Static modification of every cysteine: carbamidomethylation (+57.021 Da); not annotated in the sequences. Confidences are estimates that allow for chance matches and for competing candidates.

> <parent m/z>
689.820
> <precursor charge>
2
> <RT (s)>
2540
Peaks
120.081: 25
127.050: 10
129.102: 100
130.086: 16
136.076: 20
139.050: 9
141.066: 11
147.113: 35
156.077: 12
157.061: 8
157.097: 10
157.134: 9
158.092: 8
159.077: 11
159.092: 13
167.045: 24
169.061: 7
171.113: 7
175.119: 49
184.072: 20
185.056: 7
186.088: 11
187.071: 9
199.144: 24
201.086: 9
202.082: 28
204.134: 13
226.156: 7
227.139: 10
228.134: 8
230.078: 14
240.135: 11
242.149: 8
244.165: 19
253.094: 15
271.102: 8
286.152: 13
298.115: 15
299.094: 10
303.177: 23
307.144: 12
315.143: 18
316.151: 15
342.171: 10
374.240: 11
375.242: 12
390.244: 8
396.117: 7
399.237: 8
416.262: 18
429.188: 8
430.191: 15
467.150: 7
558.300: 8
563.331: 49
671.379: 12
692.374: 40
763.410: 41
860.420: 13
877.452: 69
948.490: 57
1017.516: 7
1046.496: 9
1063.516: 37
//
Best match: GGSNDANAEFLQR
Match probability: 99%
Modifications: none
Elemental formula: C56H87N19O22
Monoisotopic mass: 1377.6273 Da
Matched intensity: 50%
Source protein: M18 family aminopeptidase (TDE_2589, Q73K28)
Location: 383-395
Neutral mass: 1377.625 Da
Order not shown by the fragments: G1-S3
Assignments: 120.081 [immonium F] | 158.092 [y1-NH3+] | 159.077 [int(DA-CO)] | 175.119 [y1+] | 184.072 [b3-H2O+] | 186.088 [int(AN)] | 187.071 [int(DA)] | 201.086 [int(AE)] | 202.082 [b3+] | 230.078 [int(ND)] | 242.149 [int(LQ)] | 286.152 [y2-NH3+] | 298.115 [b4-H2O+] | 303.177 [y2+] | 399.237 [y3-NH3+] | 416.262 [y3+] | 563.331 [y4+] | 692.374 [y5+] | 763.410 [y6+] | 860.420 [y7-NH3+] | 877.452 [y7+] | 948.490 [y8+] | 1046.496 [y9-NH3+] | 1063.516 [y9+]

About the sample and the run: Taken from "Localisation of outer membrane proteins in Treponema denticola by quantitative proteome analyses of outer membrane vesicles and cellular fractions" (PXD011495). Sample: Treponema denticola ATCC 35405. Conditions of this sample: strain: ATCC 35405. Proteins were cut into peptides with trypsin. Which instrument? Q Exactive.